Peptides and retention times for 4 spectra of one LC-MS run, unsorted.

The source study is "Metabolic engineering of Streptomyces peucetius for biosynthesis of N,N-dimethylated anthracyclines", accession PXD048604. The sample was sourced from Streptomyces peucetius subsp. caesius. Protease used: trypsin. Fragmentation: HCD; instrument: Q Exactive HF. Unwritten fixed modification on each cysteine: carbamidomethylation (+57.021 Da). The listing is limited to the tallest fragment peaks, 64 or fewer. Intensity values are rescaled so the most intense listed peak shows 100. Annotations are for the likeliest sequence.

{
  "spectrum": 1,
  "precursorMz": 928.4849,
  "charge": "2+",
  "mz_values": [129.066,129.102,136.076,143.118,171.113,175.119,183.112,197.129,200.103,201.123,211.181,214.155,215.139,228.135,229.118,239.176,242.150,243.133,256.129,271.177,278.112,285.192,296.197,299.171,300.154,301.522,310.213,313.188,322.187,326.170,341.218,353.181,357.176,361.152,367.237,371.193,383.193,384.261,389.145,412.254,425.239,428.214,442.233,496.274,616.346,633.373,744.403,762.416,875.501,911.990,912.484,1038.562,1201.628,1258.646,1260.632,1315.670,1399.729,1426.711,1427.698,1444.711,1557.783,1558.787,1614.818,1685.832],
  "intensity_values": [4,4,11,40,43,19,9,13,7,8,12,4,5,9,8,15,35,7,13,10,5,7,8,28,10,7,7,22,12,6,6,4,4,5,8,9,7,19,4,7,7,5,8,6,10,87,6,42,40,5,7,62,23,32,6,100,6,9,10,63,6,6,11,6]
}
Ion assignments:
- 175.119: y1
- 322.187: y2
- 633.373: y5
- 762.416: y6
- 875.501: y7
- 1038.562: y8
- 1201.628: y9
- 1258.646: y10
- 1315.670: y11
- 1444.711: y12
- 1557.783: y13
- 1614.818: y14
- 171.113: b2
- 242.150: b3
- 299.171: b4
- 412.254: b5
- 616.346: y5-NH3
- 744.403: y6-H2O
- 1426.711: y12-H2O
- 143.118: a2
- 214.155: a3
- 271.177: a4
- 384.261: a5
- 129.066: internal-AG
- 197.129: internal-TI-H2O
- 215.139: internal-TI
- 228.135: internal-VAG
- 243.133: internal-LE
- 278.112: internal-GGY
- 300.154: internal-GLE
- 341.218: internal-VAGL
- 357.176: internal-GLEG
- 371.193: internal-AGLE
- 136.076: imm Y
- 1558.787: y13 isotope
Sequence: AVAGLEGGYYIEPTIFR
Certainty: 99%
RT (min): 61.3

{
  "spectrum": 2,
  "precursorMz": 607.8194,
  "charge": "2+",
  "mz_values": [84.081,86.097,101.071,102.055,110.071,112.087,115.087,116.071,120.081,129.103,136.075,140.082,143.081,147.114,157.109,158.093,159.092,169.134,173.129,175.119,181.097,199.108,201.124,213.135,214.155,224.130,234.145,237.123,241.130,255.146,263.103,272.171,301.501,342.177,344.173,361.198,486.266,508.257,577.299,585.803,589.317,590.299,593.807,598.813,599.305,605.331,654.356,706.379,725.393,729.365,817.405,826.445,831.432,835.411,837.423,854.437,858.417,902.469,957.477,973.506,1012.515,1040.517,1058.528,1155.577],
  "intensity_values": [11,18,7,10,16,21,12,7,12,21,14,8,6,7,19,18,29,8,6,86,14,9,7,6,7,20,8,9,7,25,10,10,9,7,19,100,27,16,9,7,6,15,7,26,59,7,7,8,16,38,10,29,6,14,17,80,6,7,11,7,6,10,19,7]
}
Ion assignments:
- 175.119: y1
- 361.198: y2
- 729.365: y6
- 858.417: y7
- 957.477: y8
- 1058.528: y9
- 486.266: b4
- 654.356: b6
- 725.393: b7
- 854.437: b8
- 1040.517: b9
- 157.109: y1-H2O
- 158.093: y1-NH3
- 344.173: y2-NH3
- 241.130: b2-NH3
- 826.445: a8
- 1012.515: a9
- 598.813: precursor-H2O++
- 599.305: precursor-NH3++
- 115.087: internal-AA-CO
- 143.081: internal-AA
- 173.129: internal-TV-CO
- 201.124: internal-TV
- 102.055: imm E
- 112.087: imm R-NH3
- 159.092: imm W
Sequence: RTVEPAAEWR
Certainty: 99%
RT (min): 27.8

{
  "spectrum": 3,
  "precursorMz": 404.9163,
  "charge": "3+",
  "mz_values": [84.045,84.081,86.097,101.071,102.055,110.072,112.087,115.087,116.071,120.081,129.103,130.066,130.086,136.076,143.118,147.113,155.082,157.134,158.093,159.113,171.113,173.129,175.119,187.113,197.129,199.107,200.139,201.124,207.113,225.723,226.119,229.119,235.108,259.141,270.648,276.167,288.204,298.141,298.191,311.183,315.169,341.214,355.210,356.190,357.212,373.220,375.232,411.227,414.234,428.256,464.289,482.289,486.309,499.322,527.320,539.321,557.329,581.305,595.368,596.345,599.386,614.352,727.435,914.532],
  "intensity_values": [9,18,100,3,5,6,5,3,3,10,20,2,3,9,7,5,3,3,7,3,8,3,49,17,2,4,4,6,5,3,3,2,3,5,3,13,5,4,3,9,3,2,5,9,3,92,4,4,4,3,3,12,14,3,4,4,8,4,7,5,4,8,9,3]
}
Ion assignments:
- 175.119: y1
- 276.167: y2
- 373.220: y3
- 187.113: y3++
- 486.309: y4
- 599.386: y5
- 914.532: y8
- 171.113: b2
- 414.234: b4
- 527.320: b5
- 614.352: b6
- 727.435: b7
- 158.093: y1-NH3
- 259.141: y2-NH3
- 355.210: y3-H2O
- 356.190: y3-NH3
- 199.107: b4-NH3++
- 596.345: b6-H2O
- 143.118: a2
- 499.322: a5
- 173.129: internal-LS-CO
- 200.139: internal-AK
- 201.124: internal-LS
- 229.119: internal-DL
- 315.169: internal-AKD
- 357.212: internal-KDL
- 84.081: imm K-NH3
- 86.097: imm L/I
- 112.087: imm R-NH3
Sequence: VAKDLSLLPTR
Certainty: 99%
RT (min): 38.2

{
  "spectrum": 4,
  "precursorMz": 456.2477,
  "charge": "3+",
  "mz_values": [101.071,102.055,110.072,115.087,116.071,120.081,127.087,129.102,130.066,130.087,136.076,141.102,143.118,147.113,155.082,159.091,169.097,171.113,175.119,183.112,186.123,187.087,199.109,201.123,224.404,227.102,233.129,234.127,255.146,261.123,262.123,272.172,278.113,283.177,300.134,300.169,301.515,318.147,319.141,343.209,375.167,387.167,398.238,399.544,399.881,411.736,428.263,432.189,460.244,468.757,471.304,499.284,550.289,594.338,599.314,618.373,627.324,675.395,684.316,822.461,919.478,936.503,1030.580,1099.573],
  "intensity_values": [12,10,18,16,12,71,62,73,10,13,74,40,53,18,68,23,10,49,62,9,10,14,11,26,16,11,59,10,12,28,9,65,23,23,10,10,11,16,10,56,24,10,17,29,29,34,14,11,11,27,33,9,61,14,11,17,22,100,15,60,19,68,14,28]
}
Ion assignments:
- 175.119: y1
- 272.172: y2
- 343.209: y3
- 471.304: y4
- 618.373: y5
- 675.395: y6
- 822.461: y7
- 411.736: y7++
- 936.503: y8
- 468.757: y8++
- 1099.573: y9
- 550.289: y9++
- 399.544: y10+++
- 627.324: y11++
- 171.113: b2
- 255.146: y2-NH3
- 919.478: y8-NH3
- 460.244: y8-NH3++
- 143.118: a2
- 127.087: internal-GP-CO
- 141.102: internal-AP-CO
- 155.082: internal-GP
- 169.097: internal-AP
- 233.129: internal-PY-CO
- 261.123: internal-PY
- 278.113: internal-YN
- 318.147: internal-GPY
- 319.141: internal-NFG
- 375.167: internal-PYN
- 432.189: internal-GPYN
- 120.081: imm F
- 136.076: imm Y
- 399.881: y10+++ isotope
Sequence: IGPYNFGFKAPR
Certainty: 99%
RT (min): 45.0